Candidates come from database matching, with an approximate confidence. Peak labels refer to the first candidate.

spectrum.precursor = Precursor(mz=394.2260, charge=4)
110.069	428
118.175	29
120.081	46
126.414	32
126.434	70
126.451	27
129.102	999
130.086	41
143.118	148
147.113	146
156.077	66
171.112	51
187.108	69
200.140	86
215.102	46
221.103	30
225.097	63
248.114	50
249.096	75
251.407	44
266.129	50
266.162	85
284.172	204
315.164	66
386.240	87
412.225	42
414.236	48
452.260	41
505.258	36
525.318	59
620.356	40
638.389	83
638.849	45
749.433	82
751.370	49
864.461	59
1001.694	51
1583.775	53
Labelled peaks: 129.10 is y1-H2O+ | 110.07 is imm H | 284.17 is y2+ | 143.12 is a2+ | 147.11 is y1+ | 386.24 is a4+ | 266.16 is y2-H2O+ | 638.39 is y5+ | 749.43 is y6-NH3+ | 315.16 is int AKD | 525.32 is y4+ | 171.11 is b2+ | 414.24 is b4+ | 412.23 is y3+ | 452.26 is y7++ | 130.09 is y1-NH3+
Peptide candidates:
* VAKDVASHQLIQHK, probability 0.99
Share of listed intensity explained: 70% | Backbone bonds with an ion: 8 of 13 | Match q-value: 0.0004 | Neutral mass: 1572.875 Da | Order not shown by the fragments: V1-A2, K3-D4, V5-S7, H8-Q9

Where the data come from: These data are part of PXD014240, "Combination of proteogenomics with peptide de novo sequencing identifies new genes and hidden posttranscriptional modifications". The sample comes from Sordaria macrospora. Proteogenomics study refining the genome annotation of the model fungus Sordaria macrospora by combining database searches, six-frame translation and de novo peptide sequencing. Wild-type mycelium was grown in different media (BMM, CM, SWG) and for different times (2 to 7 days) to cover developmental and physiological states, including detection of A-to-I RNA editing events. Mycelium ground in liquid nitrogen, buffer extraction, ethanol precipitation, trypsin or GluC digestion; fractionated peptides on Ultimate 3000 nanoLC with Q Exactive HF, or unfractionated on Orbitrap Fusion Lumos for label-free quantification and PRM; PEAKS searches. The sample: strain: R19027 (wild type); genotype: wild type; genome: PRJNA391581; material: mycelium; time: 7 days; medium: BMM liquid medium; method: trypsin digestion, pH 8. The enzyme used for digestion was trypsin.